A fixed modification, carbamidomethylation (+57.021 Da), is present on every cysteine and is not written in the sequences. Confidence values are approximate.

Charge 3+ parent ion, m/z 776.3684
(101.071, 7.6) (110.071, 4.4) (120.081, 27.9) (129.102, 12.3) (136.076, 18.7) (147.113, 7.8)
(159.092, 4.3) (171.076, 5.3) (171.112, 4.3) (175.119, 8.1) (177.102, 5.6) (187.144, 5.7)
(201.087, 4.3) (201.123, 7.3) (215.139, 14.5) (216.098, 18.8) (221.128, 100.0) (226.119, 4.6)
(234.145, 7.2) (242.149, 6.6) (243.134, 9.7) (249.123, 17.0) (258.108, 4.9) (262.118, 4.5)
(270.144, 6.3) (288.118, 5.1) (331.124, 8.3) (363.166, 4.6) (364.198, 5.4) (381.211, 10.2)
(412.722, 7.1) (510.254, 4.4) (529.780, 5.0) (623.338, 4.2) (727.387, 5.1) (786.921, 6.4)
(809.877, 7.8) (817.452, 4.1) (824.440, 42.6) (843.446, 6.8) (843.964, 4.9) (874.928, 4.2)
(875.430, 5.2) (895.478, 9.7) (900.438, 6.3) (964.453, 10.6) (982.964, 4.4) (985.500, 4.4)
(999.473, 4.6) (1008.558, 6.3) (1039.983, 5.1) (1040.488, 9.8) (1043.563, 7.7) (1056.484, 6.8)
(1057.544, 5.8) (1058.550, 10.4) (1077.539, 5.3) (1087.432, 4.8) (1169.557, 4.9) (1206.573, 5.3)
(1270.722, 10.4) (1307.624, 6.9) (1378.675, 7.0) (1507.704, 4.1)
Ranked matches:
1) TFNTDLQEATELGHM[+15.9949]LEFSK (0.99)
Monoisotopic mass: 2326.0787 Da | Precursor mass error: +2.0 ppm | Bond coverage: 14 of 19 | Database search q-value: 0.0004
Ion assignments: Imm-Q at 101.071 | Imm-H at 110.071 | Imm-F at 120.081 | y1-H2O at 129.102 | y1 at 147.113 | internal LG at 171.112 | internal EA at 201.087 | internal EL-CO at 215.139 | internal NT at 216.098 | a2 at 221.128 | y2 at 234.145 | internal LQ at 242.149 | internal EL at 243.134 | b2 at 249.123 | internal QE at 258.108 | internal FN at 262.118 | internal NTD at 331.124 | b3 at 363.166 | y3 at 381.211 | y4 at 510.254 | y5 at 623.338 | y14-NH3^2 at 809.877 | y15^2 at 874.928 | y15^2 iso1 at 875.430 | y8 at 964.453 | y17^2 at 982.964 | y18^2 at 1039.983 | y18^2 iso1 at 1040.488 | y9 at 1077.539 | y10 at 1206.573 | y11 at 1307.624 | y12 at 1378.675 | y13 at 1507.704

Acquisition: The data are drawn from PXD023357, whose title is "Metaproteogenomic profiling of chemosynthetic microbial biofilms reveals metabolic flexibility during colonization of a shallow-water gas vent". Sample details: organism: microbial mat metagenome (Epsilon- and Gammaproteobacteria); material: filamentous microbial biofilm; setting: shallow-water marine gas vent, about 3 m depth; extract: total protein, Laemmli buffer and urea, in-gel trypsin digest; method: label-free nanoLC-MS/MS, C18, Q Exactive HF, data-dependent acquisition. Digestion enzyme: trypsin.